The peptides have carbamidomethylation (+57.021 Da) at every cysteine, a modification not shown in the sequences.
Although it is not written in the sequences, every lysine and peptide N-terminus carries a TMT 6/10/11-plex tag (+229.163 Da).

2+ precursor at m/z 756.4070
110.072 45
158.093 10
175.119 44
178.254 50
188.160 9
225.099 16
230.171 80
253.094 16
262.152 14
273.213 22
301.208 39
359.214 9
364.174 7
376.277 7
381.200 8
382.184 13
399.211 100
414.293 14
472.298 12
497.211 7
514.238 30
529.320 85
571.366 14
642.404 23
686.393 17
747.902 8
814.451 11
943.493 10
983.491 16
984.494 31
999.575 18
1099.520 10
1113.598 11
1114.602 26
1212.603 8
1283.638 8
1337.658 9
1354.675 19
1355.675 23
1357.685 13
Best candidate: ALDLLQDDHSR
Match probability: 99%
Competing matches: none close
PTMs: only the fixed ones; Explained intensity: 65%; Bonds covered: 8 of 10; Organism: Desulfitobacterium hafniense; Neutral mass: 1510.799 Da; Order taken from the database: L5-D7
Labelled peaks:
| m/z | ion |
|---|---|
| 110.072 | imm. H |
| 158.093 | y1-NH3 |
| 175.119 | y1 |
| 225.099 | int. HS |
| 230.171 | intact tag |
| 253.094 | int. DH |
| 262.152 | y2 |
| 273.213 | a1 |
| 301.208 | b1 |
| 381.200 | y3-H2O |
| 382.184 | y3-NH3 |
| 399.211 | y3 |
| 414.293 | b2 |
| 497.211 | y4-NH3 |
| 514.238 | y4 |
| 529.320 | b3 |
| 642.404 | b4 |
| 983.491 | y8 |
| 1113.598 | b8 |

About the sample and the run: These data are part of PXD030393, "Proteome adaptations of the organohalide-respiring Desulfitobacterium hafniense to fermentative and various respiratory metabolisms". Sample: Desulfitobacterium hafniense DCB-2. Experimental condition: strain: DCB-2; material: cells; extract: OFF-Gel peptide fraction; fraction: 01. Proteolysis was carried out with trypsin. Acquisition details: instrument Orbitrap Fusion Lumos, fragmentation HCD.